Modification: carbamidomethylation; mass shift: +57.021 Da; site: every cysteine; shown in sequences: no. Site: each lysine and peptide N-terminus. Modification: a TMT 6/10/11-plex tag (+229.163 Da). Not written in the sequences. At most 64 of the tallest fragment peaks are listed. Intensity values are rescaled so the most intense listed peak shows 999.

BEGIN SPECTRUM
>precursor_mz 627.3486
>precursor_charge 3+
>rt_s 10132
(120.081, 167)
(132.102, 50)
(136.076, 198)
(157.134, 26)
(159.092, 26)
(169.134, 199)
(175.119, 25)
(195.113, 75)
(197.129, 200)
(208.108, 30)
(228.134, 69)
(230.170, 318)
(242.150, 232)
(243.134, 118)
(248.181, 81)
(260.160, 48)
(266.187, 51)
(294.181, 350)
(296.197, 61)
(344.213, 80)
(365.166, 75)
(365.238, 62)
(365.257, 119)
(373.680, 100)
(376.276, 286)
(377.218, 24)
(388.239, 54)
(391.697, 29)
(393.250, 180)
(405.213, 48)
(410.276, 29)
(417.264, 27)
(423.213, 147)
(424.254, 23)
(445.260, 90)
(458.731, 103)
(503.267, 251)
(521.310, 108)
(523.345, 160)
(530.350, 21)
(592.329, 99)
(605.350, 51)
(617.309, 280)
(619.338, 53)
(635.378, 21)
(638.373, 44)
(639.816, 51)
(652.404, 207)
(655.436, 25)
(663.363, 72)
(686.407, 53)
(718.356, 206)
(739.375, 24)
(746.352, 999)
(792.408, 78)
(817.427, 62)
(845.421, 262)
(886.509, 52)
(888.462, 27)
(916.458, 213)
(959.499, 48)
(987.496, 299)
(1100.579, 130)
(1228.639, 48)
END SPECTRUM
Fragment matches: 132.10 y1, 230.17 cleaved tag, 242.15 y2-H2O, 243.13 y2-NH3, 260.16 y2, 294.18 internal PPV, 296.20 internal PVV, 388.24 b2, 393.25 internal PPVV, 424.25 internal PVVQ, 503.27 b3, 521.31 internal PPVVQ, 617.31 b4, 635.38 y6-NH3, 652.40 y6, 718.36 a5, 746.35 b5, 817.43 a6, 845.42 b6, 888.46 a7, 916.46 b7, 959.50 a8, 987.50 b8, 1100.58 b9, 1228.64 b10
Likeliest peptide: GTDNEVAALQPPVVQL
Est. probability: 0.99
PTMs: only the fixed ones; Elemental formula: C80[13C]4H139N20[15N]O27; Calculated mass: 1879.0254 Da; Protein: Collagen alpha-1(XVIII) chain (COL18A1, P39060); Protein positions: 1497-1512; Measured neutral mass: 1879.024 Da; Termini: one end was not made by the enzyme; Residues whose order the peaks leave open: G1-T2, P11-V14

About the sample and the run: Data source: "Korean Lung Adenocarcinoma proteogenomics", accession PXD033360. Sample source (organism): Homo sapiens. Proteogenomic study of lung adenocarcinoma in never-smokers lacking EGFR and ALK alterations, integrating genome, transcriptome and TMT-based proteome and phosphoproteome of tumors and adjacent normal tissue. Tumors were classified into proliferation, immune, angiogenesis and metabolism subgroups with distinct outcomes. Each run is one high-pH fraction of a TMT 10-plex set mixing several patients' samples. Conditions of this sample: material: lung tissue; clinical group: never-smoker lung adenocarcinoma without EGFR or ALK alteration; extract: tryptic peptides, high-pH reversed-phase fraction, global proteome; fraction: 3. Digest: trypsin. Peptides were fragmented with HCD and the spectra were recorded on Q Exactive.